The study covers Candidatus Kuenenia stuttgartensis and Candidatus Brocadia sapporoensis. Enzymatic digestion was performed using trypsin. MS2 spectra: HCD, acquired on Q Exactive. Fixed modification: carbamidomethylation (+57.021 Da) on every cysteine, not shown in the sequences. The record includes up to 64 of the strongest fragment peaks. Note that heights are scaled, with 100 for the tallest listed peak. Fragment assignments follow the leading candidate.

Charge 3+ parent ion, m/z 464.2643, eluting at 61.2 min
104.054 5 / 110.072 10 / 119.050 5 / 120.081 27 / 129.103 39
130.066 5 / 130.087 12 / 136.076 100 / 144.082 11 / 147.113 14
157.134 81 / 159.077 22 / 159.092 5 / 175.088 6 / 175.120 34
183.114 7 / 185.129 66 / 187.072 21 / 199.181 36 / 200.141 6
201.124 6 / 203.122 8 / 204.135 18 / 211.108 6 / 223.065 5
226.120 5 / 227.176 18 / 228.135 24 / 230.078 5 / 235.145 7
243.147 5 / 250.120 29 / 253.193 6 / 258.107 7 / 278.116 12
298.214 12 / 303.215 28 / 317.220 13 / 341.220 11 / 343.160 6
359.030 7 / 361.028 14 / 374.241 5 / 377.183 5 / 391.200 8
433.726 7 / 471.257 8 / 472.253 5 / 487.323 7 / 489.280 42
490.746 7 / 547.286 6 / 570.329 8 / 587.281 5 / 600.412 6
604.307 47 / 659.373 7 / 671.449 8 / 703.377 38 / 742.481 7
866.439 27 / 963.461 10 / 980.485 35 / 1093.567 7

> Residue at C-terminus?
Arginine, symbol R.

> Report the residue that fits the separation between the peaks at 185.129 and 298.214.
The spacing comes out at 113.085. That corresponds to leucine or isoleucine (L/I), residue mass 113.084.

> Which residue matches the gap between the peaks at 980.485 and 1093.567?
Gap: 113.082 | Match: leucine or isoleucine (L/I) | Residue mass: 113.084

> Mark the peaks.
175.12 (y1 +R); 303.22 (y2 +K); 489.28 (y4 +GE); 604.31 (y5 +D); 703.38 (y6 +V); 866.44 (y7 +Y); 433.73 (y7^2+); 980.49 (y8 +N); 490.75 (y8^2+); 1093.57 (y9 +L); 547.29 (y9^2+); 185.13 (b2 +IA); 298.21 (b3 +L); 472.25 (y4-NH3); 587.28 (y5-NH3); 963.46 (y8-NH3); 157.13 (a2); 159.08 (int GE-CO); 187.07 (int GE); 199.18 (int LL-CO); 200.14 (int LN-CO); 227.18 (int LL); 228.14 (int LN); 250.12 (int NY-CO); 278.12 (int NY); 341.22 (int LLN); 377.18 (int NYV); 391.20 (int LNY); 136.08 (imm Y)

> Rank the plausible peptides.
IALLNYVDGEKR
Reliability: high

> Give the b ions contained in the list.
b2 and b3.

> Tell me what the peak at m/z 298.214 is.
It is b3 at m/z 298.214: the first 3 residues (IAL), charge 1+.